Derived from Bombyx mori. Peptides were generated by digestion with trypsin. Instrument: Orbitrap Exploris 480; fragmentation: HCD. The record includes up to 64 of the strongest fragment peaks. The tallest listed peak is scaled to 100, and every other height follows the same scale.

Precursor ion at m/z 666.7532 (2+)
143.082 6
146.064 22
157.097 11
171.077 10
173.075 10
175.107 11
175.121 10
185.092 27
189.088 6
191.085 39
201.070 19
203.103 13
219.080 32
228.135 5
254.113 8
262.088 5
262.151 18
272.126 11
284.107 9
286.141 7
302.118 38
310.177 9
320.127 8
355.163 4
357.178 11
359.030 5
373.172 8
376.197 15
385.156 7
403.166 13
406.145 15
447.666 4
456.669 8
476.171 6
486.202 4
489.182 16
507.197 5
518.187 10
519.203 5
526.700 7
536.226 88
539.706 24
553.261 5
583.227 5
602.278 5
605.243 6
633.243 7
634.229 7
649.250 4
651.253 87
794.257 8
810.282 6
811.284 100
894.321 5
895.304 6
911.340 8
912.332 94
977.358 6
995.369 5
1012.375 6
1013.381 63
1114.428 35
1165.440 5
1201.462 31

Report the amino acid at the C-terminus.
Arginine [R].

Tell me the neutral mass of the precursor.
The value is 1331.492 Da, the product of (m/z − 1.00728) and 2.

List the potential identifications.
MSTTTC[Carbamidomethyl]N[Deamidated]C[Carbamidomethyl]NSR
Assignment confidence: high

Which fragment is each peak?
ion	m/z
int. ST-H2O	171.077
int. TT-CO	175.107
y1	175.121
int. TT-H2O	185.092
int. ST	189.088
a2	191.085
b2-H2O	201.070
int. TT	203.103
b2	219.080
int. TC[Carbamidomethyl]	262.088
y2	262.151
b3-H2O	302.118
b3	320.127
y3	376.197
b4-H2O	403.166
y6++	406.145
y7-H2O++	447.666
y7++	456.669
y8++	507.197
y4-NH3	519.203
y4	536.226
y5-H2O	633.243
y5-NH3	634.229
y5	651.253
y6-NH3	794.257
y6	811.284
y7-H2O	894.321
y7-NH3	895.304
y7	912.332
y8-H2O	995.369
y8	1013.381
y9	1114.428
y10	1201.462

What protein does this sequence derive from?
Low molecular mass lipoprotein PBMHPC-23 (P09338), residues 178 to 188; it is shared, with other genes numbering 2.

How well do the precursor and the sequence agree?
Error +1.1 ppm vs. calculated m/z 666.7525.